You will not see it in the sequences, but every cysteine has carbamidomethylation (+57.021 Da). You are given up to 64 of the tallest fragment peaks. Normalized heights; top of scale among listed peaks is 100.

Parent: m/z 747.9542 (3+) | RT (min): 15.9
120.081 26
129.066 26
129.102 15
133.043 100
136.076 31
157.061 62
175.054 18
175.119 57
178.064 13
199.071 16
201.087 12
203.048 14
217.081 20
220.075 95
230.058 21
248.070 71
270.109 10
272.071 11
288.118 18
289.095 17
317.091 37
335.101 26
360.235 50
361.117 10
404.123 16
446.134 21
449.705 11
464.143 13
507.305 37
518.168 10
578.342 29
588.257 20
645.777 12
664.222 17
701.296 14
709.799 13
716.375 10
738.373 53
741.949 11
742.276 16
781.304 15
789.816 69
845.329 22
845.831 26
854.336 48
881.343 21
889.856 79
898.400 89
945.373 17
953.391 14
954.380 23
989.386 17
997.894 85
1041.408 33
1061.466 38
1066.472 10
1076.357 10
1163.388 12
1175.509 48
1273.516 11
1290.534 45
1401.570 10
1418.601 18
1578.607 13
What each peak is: 120.08 = imm(F), 133.04 = a_1, 136.08 = imm(Y), 175.12 = y_1, 199.07 = internal-SE-H2O, 201.09 = internal-EA, 217.08 = internal-SE, 220.08 = a_2, 230.06 = b_2-H2O, 248.07 = b_2, 270.11 = internal-SEA-H2O, 288.12 = internal-SEA, 289.10 = internal-CQ, 317.09 = b_3-H2O, 335.10 = b_3, 360.24 = y_3, 361.12 = internal-AEC, 404.12 = internal-CQD, 446.13 = b_4-H2O, 449.71 = y_7 2+, 464.14 = b_4, 507.31 = y_4, 518.17 = internal-CQDN, 578.34 = y_5, 588.26 = y_9 2+, 645.78 = y_10 2+, 664.22 = b_6, 701.30 = y_11-NH3 2+, 709.80 = y_11 2+, 738.37 = y_6, 741.95 = precursor-H2O 3+, 742.28 = precursor-NH3 3+, 781.30 = y_12-NH3 2+, 789.82 = y_12 2+, 845.33 = y_13-H2O 2+, 845.83 = y_13-NH3 2+, 854.34 = y_13 2+, 881.34 = y_14-NH3 2+, 889.86 = y_14 2+, 898.40 = y_7, 945.37 = y_15-H2O 2+, 954.38 = y_15 2+, 989.39 = y_16-NH3 2+, 997.89 = y_16 2+, 1041.41 = y_17 2+, 1061.47 = y_8, 1175.51 = y_9, 1273.52 = y_10-NH3, 1290.53 = y_10, 1401.57 = y_11-NH3, 1418.60 = y_11, 1578.61 = y_12
Best hit: CSSEAECQDNYCCAFGKR
Conf.: very high
Mods: only the fixed ones; Formula: C87H132N28O34S4; Monoisotopic mass: 2240.8344 Da; Explained intensity: 88%; Bond coverage: 16 of 17; Neutral mass: 2240.841 Da

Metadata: The protease here was trypsin. Fragmentation: HCD.